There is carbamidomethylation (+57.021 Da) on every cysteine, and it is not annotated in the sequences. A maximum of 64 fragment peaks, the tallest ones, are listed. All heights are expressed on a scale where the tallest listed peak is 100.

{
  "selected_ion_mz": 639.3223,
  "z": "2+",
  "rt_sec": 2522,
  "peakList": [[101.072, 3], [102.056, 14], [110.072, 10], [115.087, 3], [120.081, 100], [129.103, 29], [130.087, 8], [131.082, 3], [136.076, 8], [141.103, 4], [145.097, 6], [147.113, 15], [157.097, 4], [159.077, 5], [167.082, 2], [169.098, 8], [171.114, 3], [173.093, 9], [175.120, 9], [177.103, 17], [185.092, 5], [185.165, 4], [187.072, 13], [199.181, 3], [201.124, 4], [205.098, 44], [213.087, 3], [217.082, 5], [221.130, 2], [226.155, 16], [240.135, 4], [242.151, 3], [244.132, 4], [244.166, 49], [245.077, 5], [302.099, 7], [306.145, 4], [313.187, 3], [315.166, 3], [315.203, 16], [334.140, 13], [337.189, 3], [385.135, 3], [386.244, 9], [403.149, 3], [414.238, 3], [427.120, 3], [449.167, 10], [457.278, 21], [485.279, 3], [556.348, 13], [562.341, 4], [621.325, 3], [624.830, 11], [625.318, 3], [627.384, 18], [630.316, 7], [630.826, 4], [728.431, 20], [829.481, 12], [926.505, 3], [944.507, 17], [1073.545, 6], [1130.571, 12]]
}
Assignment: FGEDTTAVAAAPK
ID confidence: near certain, 99%
Mods: none
Theoretical neutral mass: 1276.6299 Da
Mass error: +0.1 ppm
Bonds covered: 12 of 12
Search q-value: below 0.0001
From protein: SAP domain-containing protein (Esi_0006_0024, D8LQC6)
Measured neutral mass: 1276.630 Da
Ions assigned:
* 120.081 = Imm-F
* 244.166 = y2
* 205.098 = b2
* 129.103 = y1-H2O
* 457.278 = y5
* 728.431 = y8
* 627.384 = y7
* 177.103 = a2
* 944.507 = y10
* 226.155 = y2-H2O
* 315.203 = y3
* 147.113 = y1
* 102.056 = Imm-E
* 334.140 = b3
* 187.072 = int(GE)
* 556.348 = y6
* 829.481 = y9
* 1130.571 = y12
* 449.167 = b4
* 386.244 = y4
* 173.093 = int(TA)
* 130.087 = y1-NH3
* 169.098 = int(AP)
* 630.316 = prec-H2O++
* 302.099 = int(GED)
* 1073.545 = y11
* 145.097 = int(TA-CO)
* 159.077 = int(GE-CO)
* 217.082 = int(DT)
* 245.077 = int(ED)
* 141.103 = int(AP-CO)
* 306.145 = a3
* 240.135 = int(AAP)
* 313.187 = int(AVAA)
* 403.149 = int(GEDT)
* 171.114 = int(AV)
* 242.151 = int(AVA)

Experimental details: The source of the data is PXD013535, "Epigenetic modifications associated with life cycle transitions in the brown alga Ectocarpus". The sample is from Ectocarpus siliculosus. Conditions of this sample: strain: Ec32; material: histones from isolated nuclei; extract: acid-extracted histones, SDS-PAGE gel band, protease digest. Protein cleavage by trypsin. Instrument = Q Exactive HF-X; fragmentation = HCD.